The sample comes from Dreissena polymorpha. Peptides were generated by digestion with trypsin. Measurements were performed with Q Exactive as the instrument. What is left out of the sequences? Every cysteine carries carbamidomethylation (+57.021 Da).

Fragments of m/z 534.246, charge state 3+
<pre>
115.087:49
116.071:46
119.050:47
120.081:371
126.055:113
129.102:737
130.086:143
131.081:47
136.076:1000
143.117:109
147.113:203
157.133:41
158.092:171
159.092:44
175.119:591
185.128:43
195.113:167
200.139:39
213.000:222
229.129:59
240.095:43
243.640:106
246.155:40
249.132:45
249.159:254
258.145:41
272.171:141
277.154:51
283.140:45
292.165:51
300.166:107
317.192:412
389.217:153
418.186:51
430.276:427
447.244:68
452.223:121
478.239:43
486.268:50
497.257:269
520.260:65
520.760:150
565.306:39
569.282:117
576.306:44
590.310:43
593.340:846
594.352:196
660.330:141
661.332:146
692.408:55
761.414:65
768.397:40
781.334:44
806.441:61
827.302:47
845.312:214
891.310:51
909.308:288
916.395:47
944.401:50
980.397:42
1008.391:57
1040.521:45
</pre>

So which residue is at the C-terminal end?
Arginine, i.e. R.

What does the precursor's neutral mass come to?
M = (m/z − 1.00728) × 3 = 1599.716 Da.

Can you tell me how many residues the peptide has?
14 residues long.

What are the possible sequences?
#1 M[+15.9949]RNM[+15.9949]DDGGVYIAAR: 99%

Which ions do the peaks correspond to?
| m/z | ion |
|---|---|
| 136.076 | imm. Y |
| 593.340 | y5 |
| 175.119 | y1 |
| 430.276 | y4 |
| 317.192 | y3 |
| 249.159 | internal-YI-CO |
| 158.092 | y1-NH3 |
| 300.166 | y3-NH3 |
| 229.129 | y2-NH3 |
| 1008.391 | b9 |
| 692.408 | y6 |
| 277.154 | internal-YI |
| 891.310 | b8-H2O |
| 418.186 | b3 |
| 185.128 | internal-IA |
| 980.397 | a9 |
| 157.133 | internal-IA-CO |
| 246.155 | y2 |

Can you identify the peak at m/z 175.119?
m/z 175.119 represents y1, namely the last residue (R), charge 1+.